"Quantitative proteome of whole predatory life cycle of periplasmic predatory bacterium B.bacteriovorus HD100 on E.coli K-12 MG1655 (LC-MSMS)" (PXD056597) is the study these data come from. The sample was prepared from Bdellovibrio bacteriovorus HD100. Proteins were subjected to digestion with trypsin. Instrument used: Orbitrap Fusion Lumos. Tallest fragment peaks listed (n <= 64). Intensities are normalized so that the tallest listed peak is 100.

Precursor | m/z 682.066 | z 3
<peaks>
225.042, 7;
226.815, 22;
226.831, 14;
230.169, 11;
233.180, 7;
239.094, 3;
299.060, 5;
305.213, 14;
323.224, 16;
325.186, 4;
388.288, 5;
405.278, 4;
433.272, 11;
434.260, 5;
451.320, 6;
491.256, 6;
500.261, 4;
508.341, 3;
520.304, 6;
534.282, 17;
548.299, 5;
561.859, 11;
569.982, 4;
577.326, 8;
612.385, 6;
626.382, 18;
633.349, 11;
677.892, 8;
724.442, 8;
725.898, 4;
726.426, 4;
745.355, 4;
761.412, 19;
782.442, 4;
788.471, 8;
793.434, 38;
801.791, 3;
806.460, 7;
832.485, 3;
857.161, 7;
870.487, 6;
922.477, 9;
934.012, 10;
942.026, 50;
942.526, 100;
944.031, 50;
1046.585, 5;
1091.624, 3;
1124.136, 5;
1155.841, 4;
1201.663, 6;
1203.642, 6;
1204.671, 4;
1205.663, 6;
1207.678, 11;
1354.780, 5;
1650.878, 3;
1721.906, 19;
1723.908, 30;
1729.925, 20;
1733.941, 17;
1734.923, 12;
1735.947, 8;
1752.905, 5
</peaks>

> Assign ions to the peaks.
793.43 y(6) | 922.48 y(7) +E | 1354.78 y(8) +K(+304.21) | 677.89 y(8)^2 | 806.46 y(11)^2 +SGI | 433.27 b(1) +(+304.21)-Q | 520.30 b(2) +S | 577.33 b(3) +G | 561.86 b(5)^2 +IK(+304.21) | 626.38 b(6)^2 +E | 724.44 b(8)^2 +PV | 788.47 b(9)^2 +Q | 405.28 a(1) | 305.21 intact tag

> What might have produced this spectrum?
(+304.21)-QSGIK(+304.21)EPVQFFR
Conf.: 99%
Alternative assignments: n/a

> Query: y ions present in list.
y6, y7, y8 and y11.

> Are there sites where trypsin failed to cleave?
The peptide has 1, after K5.